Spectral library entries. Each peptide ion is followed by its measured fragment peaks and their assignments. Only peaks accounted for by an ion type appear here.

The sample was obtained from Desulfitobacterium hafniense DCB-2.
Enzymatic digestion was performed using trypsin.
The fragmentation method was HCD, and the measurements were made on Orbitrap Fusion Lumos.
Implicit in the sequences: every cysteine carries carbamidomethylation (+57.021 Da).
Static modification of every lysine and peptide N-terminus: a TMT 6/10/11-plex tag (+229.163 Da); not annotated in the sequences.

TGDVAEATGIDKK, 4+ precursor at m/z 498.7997
102.056|0.109 [imm E], 155.083|0.028 [int(AT-H2O)], 173.093|0.062 [int(AT)], 201.089|0.080 [int(AE)], 230.172|0.193 [cleaved tag], 367.274|0.275 [y2²⁺], 376.279|0.118 [y1], 388.243|0.032 [b2], 424.788|0.239 [y3²⁺], 481.330|0.132 [y4²⁺]
503.271|1.000 [b3], 509.841|0.420 [y5²⁺], 560.365|0.325 [y6²⁺], 574.345|0.064 [a4], 586.879|0.094 [y7-H2O²⁺], 595.884|0.198 [y7²⁺], 602.340|0.637 [b4], 645.382|0.059 [a5], 651.400|0.095 [y8-H2O²⁺], 660.406|0.085 [y8²⁺]
673.377|0.505 [b5], 774.425|0.067 [a6], 802.420|0.262 [b6], 873.458|0.053 [b7]
Confidence: almost certain, 99%